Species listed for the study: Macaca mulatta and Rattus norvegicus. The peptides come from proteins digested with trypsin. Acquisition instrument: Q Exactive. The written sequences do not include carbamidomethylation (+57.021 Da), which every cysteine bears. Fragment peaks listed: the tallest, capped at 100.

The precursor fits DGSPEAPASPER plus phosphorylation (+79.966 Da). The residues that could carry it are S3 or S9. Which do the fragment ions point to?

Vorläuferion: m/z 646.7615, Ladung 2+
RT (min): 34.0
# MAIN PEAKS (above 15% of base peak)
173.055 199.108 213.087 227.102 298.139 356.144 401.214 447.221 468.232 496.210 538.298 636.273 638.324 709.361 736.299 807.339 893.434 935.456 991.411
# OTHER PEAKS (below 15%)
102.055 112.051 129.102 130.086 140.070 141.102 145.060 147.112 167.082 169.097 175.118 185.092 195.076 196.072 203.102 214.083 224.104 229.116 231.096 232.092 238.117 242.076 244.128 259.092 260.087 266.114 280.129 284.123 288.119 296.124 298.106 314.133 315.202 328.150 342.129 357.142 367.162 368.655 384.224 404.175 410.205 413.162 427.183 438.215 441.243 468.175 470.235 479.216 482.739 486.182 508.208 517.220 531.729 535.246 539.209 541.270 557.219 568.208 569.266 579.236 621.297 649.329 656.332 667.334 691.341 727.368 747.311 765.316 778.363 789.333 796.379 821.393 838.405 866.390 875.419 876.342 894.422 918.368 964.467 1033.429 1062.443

Looking at y9²⁺ at 517.220, y6 at 736.299 and y7 at 807.339, the match is with S9, not with S3. The modified residue is S9: DGSPEAPAS[Phospho]PER.

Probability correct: 99%
Fragment matches: y6-H3PO4 (638.324), int. PE (227.102), int. PEA (298.139), y6 (736.299), y7-H3PO4 (709.361), int. PE-CO (199.108), y3 (401.214), y9-H3PO4 (935.456), y7 (807.339), b2 (173.055), y9-H3PO4²⁺ (468.232), y8-H3PO4 (838.405), int. SPE-H2O (296.124), y9²⁺ (517.220), int. SP (185.092), y9 (1033.429), b3 (260.087), int. AP (169.097), a3 (232.092), y1 (175.118), y6²⁺ (368.655), y5-H3PO4 (541.270), y8-H2O (918.368), y4-H3PO4 (470.235), b6-H2O (539.209), int. SPE (314.133), y4 (568.208), int. AP-CO (141.102), b3-H2O (242.076), imm(E) (102.055), b5 (486.182), int. SP-H2O (167.082), y7²⁺ (404.175), int. PEA-H2O (280.129), b5-H2O (468.175), b4 (357.142), y7-H2O (789.333), a2 (145.060), b6 (557.219)